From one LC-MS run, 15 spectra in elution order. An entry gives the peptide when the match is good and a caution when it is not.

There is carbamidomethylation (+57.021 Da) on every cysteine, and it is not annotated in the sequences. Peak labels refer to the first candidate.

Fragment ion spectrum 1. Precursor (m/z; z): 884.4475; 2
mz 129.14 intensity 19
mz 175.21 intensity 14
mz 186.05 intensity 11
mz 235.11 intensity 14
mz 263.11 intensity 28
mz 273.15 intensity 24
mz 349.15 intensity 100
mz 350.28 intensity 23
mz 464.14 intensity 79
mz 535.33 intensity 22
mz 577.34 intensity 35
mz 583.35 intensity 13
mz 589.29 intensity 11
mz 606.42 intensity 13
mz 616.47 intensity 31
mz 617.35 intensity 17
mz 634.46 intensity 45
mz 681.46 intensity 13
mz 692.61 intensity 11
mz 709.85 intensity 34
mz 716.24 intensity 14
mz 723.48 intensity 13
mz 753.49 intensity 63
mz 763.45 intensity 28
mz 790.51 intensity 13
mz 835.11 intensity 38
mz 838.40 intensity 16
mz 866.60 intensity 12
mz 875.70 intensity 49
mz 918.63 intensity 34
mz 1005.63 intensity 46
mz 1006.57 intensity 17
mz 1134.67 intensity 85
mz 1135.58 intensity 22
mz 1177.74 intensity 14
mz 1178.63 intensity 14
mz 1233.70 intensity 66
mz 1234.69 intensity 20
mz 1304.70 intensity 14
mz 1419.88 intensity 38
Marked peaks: 349.15 -> y3, 1134.67 -> y11, 464.14 -> y4, 1233.70 -> y12, 753.49 -> y15++, 875.70 -> p-H2O++, 1005.63 -> y10, 634.46 -> b6, 835.11 -> y16++, 1419.88 -> b14, 577.34 -> y5, 709.85 -> y14++, 918.63 -> y9, 616.47 -> b6-H2O, 763.45 -> b7, 263.11 -> b2, 350.28 -> b3, 1135.58 -> y11 M+1, 535.33 -> b5, 1234.69 -> y12 M+1, 1006.57 -> y10 M+1, 235.11 -> a2, 175.21 -> y1, 1304.70 -> b13, 790.51 -> y7, 681.46 -> y13++, 606.42 -> a6
Peptide: VYSGKVESGANVIN[+0.9840]SSR - 0.98

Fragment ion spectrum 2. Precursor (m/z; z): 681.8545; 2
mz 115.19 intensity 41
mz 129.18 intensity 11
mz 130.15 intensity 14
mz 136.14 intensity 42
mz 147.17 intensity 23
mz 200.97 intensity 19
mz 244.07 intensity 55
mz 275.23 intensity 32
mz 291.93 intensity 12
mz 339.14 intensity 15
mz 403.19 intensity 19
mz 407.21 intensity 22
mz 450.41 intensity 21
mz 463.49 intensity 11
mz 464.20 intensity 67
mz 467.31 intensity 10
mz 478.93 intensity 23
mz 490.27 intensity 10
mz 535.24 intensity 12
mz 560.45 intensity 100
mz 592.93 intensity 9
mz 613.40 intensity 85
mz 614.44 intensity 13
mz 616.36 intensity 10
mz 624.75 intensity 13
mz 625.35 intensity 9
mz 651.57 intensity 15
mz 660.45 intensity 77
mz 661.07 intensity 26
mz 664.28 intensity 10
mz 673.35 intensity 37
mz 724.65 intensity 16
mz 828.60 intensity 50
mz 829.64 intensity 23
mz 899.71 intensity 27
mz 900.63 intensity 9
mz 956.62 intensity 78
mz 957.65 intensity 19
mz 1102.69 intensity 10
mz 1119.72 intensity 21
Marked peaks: 560.45 -> y11++, 613.40 -> y6, 956.62 -> y10, 464.20 -> b4, 244.07 -> b2, 828.60 -> y8, 136.14 -> Imm-Y, 115.19 -> b1, 275.23 -> y3, 899.71 -> y9, 147.17 -> y1, 478.93 -> y10++, 829.64 -> y8 M+1, 407.21 -> b3, 450.41 -> y9++, 1119.72 -> y11, 403.19 -> y4, 957.65 -> y10 M+1, 130.15 -> y1-NH3, 624.75 -> y12++, 614.44 -> y6 M+1, 535.24 -> b5, 129.18 -> y1-H2O, 1102.69 -> y11-NH3, 900.63 -> y9 M+1
Peptide: [+43.0058]-AEYGASQPLKGAK - 0.90

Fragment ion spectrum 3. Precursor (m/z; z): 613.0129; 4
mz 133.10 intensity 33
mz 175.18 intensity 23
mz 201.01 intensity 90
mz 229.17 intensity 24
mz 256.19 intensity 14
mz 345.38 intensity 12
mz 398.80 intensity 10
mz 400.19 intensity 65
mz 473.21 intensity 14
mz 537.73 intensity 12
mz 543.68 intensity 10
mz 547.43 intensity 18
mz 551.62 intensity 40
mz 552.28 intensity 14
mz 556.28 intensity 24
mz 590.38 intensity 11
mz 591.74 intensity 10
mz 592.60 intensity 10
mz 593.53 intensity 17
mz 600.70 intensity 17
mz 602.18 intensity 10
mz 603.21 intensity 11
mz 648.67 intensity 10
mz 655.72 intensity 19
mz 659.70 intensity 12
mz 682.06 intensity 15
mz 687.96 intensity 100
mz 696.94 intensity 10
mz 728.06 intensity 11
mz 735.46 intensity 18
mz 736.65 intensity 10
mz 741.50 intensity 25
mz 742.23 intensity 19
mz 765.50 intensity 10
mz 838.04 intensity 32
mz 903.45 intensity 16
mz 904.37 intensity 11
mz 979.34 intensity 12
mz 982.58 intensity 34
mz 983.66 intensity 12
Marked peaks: 687.96 -> y18+++, 201.01 -> a2 or y3++, 400.19 -> y3, 982.58 -> y17++, 838.04 -> y14++, 229.17 -> b2, 175.18 -> y1, 655.72 -> y17+++, 903.45 -> y15++, 659.70 -> y11++, 728.06 -> y12++, 765.50 -> y6, 602.18 -> y10++
Peptide: DICPSAMGYHN[+0.9840]QGHDSYDPKR - 0.55; alternatively DICPSAMGYHNQ[+0.9840]GHDSYDPKR - 0.45
The site of the modification is ambiguous.

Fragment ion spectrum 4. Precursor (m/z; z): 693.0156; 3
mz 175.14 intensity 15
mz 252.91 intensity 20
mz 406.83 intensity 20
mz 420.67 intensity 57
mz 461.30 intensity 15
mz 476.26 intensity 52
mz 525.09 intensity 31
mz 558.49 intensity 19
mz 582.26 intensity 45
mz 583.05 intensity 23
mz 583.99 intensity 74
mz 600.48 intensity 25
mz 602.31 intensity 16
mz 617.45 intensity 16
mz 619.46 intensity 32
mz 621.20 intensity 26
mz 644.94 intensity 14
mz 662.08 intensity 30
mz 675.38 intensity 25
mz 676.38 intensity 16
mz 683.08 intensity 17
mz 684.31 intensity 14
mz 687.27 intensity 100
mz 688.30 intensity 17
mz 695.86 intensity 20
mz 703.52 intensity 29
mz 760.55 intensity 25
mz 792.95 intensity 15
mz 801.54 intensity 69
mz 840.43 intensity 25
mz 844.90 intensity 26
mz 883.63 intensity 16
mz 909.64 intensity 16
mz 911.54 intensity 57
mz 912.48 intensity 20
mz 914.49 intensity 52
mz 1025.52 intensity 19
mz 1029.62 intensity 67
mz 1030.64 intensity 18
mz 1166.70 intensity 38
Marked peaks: 583.99 -> y10++, 801.54 -> y7, 1029.62 -> y9, 911.54 -> b8, 476.26 -> b4, 914.49 -> y8, 582.26 -> b10++, 1166.70 -> y10, 619.46 -> y11++, 525.09 -> b9++, 703.52 -> b6, 760.55 -> b13++, 840.43 -> b7, 695.86 -> b12++, 912.48 -> b8 M+1, 558.49 -> y5, 1030.64 -> y9 M+1, 175.14 -> y1
Peptide: RGFN[+0.9840]NIHAHDLNEVNLGR - 0.85

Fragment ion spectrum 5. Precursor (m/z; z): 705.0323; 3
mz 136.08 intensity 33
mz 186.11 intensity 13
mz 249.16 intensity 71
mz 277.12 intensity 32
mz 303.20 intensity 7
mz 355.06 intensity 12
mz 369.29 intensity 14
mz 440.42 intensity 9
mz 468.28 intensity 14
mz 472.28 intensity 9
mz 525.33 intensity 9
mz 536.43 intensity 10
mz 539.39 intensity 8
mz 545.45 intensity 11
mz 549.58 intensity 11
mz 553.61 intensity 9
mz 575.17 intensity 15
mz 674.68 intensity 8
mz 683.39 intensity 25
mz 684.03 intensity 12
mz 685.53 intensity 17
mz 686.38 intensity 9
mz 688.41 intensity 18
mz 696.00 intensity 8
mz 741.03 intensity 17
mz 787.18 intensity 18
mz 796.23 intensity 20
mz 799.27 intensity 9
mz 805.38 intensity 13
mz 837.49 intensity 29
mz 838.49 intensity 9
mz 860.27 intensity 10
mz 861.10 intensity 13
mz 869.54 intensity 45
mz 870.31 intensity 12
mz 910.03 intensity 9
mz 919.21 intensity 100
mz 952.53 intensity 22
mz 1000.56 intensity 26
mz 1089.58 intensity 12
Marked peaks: 919.21 -> y15++, 249.16 -> a2, 869.54 -> y14++, 136.08 -> Imm-Y, 277.12 -> b2, 837.49 -> y7, 1000.56 -> y16++, 683.39 -> y11++, 952.53 -> y8, 741.03 -> y12++, 805.38 -> y13++, 1089.58 -> y9, 545.45 -> y9++, 838.49 -> y7 M+1, 910.03 -> y15-H2O++, 539.39 -> y4, 303.20 -> y2
Peptide: LYVEQDIYHN[+0.9840]GQLVHRK - 0.90

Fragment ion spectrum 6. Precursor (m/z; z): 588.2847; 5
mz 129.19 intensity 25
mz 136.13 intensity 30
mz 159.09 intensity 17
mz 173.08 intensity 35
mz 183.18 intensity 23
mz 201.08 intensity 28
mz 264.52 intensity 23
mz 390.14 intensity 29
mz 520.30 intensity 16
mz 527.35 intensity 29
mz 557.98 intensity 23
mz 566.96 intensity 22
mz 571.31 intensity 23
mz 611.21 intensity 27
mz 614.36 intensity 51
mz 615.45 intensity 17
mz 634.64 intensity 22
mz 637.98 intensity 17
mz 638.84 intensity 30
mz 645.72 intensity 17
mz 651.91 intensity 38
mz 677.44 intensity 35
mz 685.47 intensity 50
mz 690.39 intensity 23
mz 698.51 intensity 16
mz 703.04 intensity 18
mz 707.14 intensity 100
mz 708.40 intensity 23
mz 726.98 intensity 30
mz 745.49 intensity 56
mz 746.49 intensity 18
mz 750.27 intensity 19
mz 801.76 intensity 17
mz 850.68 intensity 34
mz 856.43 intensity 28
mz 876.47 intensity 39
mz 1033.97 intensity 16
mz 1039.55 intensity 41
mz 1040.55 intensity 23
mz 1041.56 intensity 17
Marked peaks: 745.49 -> y7, 614.36 -> y6, 1039.55 -> y9, 876.47 -> y8, 677.44 -> y12++, 173.08 -> a2, 726.98 -> y13++, 136.13 -> Imm-Y, 527.35 -> y5, 390.14 -> y4, 201.08 -> b2, 856.43 -> y23+++, 1040.55 -> y9 M+1, 183.18 -> b2-H2O, 557.98 -> b11++, 746.49 -> y7 M+1, 1033.97 -> y19++, 520.30 -> y9++
Peptide: ISAVQKDEN[+0.9840]GADKQVNSIYMMSHSGAR - 0.85; alternatively ISAVQKDENGADKQVNSIYMMSHSGAR picked at isotope +1 - 0.05

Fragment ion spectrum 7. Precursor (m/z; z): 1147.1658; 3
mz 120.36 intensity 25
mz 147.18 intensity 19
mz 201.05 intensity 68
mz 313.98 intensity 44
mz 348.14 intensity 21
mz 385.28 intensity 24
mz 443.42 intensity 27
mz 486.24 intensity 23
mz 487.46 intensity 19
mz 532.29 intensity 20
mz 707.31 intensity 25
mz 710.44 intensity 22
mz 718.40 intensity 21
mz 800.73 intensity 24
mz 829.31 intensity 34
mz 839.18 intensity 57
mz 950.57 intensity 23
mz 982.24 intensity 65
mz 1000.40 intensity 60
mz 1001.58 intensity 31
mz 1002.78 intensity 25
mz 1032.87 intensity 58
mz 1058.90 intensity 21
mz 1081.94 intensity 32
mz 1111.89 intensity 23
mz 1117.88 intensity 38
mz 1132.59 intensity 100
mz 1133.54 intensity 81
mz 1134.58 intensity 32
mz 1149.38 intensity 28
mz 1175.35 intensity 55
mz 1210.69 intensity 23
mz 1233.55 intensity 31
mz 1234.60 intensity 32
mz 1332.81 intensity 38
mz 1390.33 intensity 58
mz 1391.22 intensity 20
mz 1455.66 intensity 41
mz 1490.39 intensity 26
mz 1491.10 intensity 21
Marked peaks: 201.05 -> b2, 982.24 -> y20++, 1032.87 -> y21++, 1390.33 -> y28++, 1175.35 -> y24++, 313.98 -> b3, 1117.88 -> y23++, 1332.81 -> y27++, 1081.94 -> y22++, 1233.55 -> y12, 1490.39 -> y14 or y30++, 1210.69 -> y25++, 718.40 -> y7, 532.29 -> b5, 147.18 -> y1
Peptide: EALFAEDDEADAVTGGAATDEKPSESN[+0.9840]NEAAADK - 0.75; alternatively EALFAEDDEADAVTGGAATDEKPSESNN[+0.9840]EAAADK - 0.10
The site of the modification is ambiguous.

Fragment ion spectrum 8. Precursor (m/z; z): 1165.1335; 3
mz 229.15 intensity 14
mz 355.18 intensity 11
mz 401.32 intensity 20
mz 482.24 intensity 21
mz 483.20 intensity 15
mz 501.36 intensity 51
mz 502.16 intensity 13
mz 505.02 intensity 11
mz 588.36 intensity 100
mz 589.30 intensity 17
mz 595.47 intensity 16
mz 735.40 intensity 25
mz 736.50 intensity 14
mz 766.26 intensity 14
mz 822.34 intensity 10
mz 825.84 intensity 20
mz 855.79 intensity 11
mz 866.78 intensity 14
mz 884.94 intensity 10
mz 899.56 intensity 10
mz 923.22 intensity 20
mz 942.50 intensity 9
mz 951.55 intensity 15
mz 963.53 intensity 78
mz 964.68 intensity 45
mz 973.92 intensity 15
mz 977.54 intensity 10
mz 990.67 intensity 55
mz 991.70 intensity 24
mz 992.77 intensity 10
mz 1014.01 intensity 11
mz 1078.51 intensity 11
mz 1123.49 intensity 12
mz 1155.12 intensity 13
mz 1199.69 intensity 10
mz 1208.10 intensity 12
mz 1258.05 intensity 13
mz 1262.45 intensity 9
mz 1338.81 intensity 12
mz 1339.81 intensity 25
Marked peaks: 588.36 -> y5, 963.53 -> y8, 501.36 -> y4, 964.68 -> y8 M+1, 735.40 -> y6, 482.24 -> b5-H2O or y8++, 401.32 -> b4, 589.30 -> y5 M+1, 736.50 -> y6 M+1, 1123.49 -> b10, 1078.51 -> y9, 1014.01 -> b18++, 1199.69 -> b22-H2O++, 884.94 -> b16++
Peptide: VGDEVIVHCNQDDGDDEECN[+0.9840]GGDPMFSPTQR - 0.80

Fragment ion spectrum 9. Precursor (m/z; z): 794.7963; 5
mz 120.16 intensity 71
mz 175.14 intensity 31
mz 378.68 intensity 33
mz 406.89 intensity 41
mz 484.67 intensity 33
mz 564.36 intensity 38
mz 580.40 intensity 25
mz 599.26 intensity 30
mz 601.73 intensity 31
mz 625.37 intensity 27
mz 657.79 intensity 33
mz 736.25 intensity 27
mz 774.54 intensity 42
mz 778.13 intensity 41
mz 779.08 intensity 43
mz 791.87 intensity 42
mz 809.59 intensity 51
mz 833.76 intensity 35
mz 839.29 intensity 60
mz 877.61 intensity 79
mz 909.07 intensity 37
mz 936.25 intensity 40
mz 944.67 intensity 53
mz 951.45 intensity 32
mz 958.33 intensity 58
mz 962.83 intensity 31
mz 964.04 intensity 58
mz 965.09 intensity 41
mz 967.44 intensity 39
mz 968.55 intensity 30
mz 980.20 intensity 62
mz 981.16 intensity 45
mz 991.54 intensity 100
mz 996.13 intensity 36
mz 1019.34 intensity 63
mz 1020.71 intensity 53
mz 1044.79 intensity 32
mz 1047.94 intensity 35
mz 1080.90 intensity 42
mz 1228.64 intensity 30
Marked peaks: 877.61 -> y23+++, 120.16 -> Imm-F, 1080.90 -> b10, 774.54 -> y6, 484.67 -> b9++, 1044.79 -> y18++, 175.14 -> y1, 625.37 -> y5-H2O
Peptide: IGQIHYTPGLFLNAELDKASEDNERN[+0.9840]GLVMETTHR - 0.45; alternatively IGQ[+0.9840]IHYTPGLFLNAELDKASEDNERNGLVMETTHR - 0.05
The site of the modification is ambiguous.

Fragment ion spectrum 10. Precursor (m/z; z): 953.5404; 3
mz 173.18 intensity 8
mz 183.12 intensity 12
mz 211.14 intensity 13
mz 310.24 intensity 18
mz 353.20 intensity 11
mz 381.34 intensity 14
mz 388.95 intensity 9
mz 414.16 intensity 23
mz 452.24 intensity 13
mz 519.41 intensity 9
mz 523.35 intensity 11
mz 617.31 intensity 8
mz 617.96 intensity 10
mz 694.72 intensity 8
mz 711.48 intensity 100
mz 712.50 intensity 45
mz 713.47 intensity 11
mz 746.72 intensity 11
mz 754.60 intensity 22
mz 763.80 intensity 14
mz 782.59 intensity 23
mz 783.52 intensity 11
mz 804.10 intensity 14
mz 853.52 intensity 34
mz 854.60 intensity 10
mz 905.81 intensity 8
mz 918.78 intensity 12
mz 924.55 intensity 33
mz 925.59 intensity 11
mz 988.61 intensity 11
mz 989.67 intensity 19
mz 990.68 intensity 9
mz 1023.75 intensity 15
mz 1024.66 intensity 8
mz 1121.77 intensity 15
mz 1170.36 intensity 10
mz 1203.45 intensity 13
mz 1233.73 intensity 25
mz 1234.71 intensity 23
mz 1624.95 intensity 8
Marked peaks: 711.48 -> y7, 712.50 -> y7 M+1, 853.52 -> y9, 924.55 -> y10, 1233.73 -> y13, 414.16 -> y4, 782.59 -> y8, 1234.71 -> y13 M+1, 754.60 -> b15-H2O++, 989.67 -> b9, 1023.75 -> y11, 763.80 -> b15++, 804.10 -> b16-H2O++, 211.14 -> b4++, 183.12 -> b2-H2O, 783.52 -> y8 M+1, 925.59 -> y10 M+1, 854.60 -> y9 M+1, 990.68 -> b9 M+1, 617.31 -> y13++, 1024.66 -> y11 M+1, 173.18 -> a2, 1624.95 -> b16
Peptide: SLGYVAQNRPGPAITVPLVAAAPTVPAAR picked at isotope +1 - 0.85

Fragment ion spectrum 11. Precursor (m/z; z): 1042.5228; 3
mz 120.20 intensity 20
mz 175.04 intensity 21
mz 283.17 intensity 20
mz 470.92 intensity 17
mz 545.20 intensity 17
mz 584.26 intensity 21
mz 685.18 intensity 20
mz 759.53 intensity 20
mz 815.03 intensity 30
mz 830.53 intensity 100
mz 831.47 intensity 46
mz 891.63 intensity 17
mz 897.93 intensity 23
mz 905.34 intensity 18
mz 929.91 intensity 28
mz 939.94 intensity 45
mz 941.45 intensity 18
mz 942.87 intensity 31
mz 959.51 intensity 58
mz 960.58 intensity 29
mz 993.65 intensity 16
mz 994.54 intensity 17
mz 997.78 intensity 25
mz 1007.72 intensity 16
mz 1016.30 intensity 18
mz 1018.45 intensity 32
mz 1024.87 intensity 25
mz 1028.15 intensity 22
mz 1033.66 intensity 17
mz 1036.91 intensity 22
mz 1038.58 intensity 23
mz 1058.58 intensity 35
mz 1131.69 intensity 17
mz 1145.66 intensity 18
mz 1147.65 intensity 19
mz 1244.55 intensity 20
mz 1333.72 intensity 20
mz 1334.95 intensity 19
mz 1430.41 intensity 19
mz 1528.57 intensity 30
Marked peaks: 830.53 -> y8, 959.51 -> y9, 831.47 -> y8 M+1, 939.94 -> b17++, 1058.58 -> y10, 960.58 -> y9 M+1, 175.04 -> y1, 584.26 -> b5-NH3, 120.20 -> Imm-F, 1333.72 -> y13, 1244.55 -> b11, 1147.65 -> b10, 941.45 -> y18++ or y9-H2O, 1145.66 -> y11, 545.20 -> y5
Peptide: QPDFLDVGKFPEATFVSTSVEPTSPTTAR picked at isotope +1 - 0.90

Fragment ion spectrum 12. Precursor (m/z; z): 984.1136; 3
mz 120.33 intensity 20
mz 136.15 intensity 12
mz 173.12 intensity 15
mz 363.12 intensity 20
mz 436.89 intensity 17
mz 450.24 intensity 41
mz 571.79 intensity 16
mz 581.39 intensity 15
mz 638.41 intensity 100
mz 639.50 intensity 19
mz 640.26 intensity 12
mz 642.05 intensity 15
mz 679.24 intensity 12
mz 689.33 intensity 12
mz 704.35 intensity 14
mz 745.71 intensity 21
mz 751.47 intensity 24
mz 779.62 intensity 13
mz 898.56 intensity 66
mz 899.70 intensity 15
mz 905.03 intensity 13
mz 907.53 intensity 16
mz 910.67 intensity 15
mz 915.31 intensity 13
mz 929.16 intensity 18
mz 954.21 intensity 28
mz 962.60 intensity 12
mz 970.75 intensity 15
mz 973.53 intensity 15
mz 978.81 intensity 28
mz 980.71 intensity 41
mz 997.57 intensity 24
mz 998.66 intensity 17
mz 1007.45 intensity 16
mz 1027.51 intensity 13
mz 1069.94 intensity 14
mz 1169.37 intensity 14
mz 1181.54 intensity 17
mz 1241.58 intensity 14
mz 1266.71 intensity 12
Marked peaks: 638.41 -> y6, 898.56 -> y8, 450.24 -> y4, 997.57 -> y9, 751.47 -> y7, 639.50 -> y6 M+1, 998.66 -> y9 M+1, 899.70 -> y8 M+1, 581.39 -> y5, 1241.58 -> y11, 704.35 -> b6, 136.15 -> Imm-Y
Peptide: WGFSPELGTVAYGDNNDEVFLGMSMGR picked at isotope +1 - 0.90

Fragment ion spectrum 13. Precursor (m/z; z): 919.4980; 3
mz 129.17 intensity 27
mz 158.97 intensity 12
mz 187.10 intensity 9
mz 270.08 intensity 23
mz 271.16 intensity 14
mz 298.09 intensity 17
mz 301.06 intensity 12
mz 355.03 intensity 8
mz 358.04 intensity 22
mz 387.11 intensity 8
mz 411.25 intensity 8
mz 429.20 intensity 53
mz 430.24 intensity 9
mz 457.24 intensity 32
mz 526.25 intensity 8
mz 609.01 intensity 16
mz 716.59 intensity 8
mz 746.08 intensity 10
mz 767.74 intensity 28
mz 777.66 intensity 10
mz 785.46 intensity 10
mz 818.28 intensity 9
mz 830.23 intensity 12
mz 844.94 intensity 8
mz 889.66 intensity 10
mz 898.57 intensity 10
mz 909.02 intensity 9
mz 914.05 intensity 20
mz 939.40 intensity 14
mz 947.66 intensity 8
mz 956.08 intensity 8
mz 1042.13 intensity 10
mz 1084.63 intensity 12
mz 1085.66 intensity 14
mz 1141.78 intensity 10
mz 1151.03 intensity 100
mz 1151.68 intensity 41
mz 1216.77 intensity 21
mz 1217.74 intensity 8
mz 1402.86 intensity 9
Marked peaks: 1151.03 -> y24++, 429.20 -> a5, 457.24 -> b5, 767.74 -> y24+++, 129.17 -> a2 or y1-H2O, 1216.77 -> y13, 609.01 -> y13++, 939.40 -> y19++, 777.66 -> y8, 1141.78 -> y24-H2O++, 889.66 -> y18++, 1402.86 -> y15, 947.66 -> y10, 526.25 -> a6, 1217.74 -> y13 M+1
Peptide: GVGGWPGVGLVFDLADPTAGLGAVGAFKK - 0.90

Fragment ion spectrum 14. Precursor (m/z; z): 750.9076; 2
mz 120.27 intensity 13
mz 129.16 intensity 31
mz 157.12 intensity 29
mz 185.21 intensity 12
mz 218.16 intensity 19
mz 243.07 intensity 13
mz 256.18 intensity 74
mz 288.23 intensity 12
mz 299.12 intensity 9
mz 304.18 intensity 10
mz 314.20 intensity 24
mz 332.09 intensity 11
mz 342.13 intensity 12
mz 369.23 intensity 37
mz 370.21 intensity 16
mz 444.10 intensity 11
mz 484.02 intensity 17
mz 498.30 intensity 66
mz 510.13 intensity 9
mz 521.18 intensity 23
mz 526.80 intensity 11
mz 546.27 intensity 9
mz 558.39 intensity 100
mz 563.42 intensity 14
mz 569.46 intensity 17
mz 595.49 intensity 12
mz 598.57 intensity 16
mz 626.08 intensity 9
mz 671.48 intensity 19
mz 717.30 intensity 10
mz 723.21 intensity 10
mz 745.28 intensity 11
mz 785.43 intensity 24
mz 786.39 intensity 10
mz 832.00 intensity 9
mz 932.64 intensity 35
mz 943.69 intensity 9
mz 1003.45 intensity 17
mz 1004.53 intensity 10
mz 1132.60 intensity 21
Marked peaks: 558.39 -> y5, 256.18 -> b2, 498.30 -> b4, 369.23 -> b3, 932.64 -> y8, 129.16 -> a1, 157.12 -> b1, 785.43 -> y7, 314.20 -> y3-H2O, 1132.60 -> y10, 671.48 -> y6, 218.16 -> y2, 569.46 -> b5, 1003.45 -> y9, 332.09 -> y3, 786.39 -> y7 M+1, 1004.53 -> y9 M+1, 943.69 -> b8
Peptide: [+43.0058]-LVIEAFNLPENAK - 0.90

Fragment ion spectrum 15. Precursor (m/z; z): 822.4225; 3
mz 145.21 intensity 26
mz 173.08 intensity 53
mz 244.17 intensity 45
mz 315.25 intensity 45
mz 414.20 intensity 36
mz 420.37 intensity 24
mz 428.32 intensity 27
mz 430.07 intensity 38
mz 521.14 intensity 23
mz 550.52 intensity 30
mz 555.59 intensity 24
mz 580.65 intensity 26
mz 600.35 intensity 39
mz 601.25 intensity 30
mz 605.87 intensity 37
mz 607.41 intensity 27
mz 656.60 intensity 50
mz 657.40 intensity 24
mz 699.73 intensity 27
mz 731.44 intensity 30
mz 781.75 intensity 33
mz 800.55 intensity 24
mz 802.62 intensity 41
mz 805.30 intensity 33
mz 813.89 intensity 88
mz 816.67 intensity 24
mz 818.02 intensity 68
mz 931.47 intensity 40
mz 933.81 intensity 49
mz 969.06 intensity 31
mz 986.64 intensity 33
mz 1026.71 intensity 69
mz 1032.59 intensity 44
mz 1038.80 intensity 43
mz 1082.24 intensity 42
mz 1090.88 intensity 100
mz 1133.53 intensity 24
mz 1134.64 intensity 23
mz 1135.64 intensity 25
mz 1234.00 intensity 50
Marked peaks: no ion series assigned
Peptide: unassigned

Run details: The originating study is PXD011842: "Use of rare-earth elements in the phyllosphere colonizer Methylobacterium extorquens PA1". The sample material stems from Methylorubrum extorquens PA1. The proteins had been digested by trypsin. Instrument: Orbitrap Fusion (fragmentation by HCD). Fragment m/z values are accurate only to about 0.5.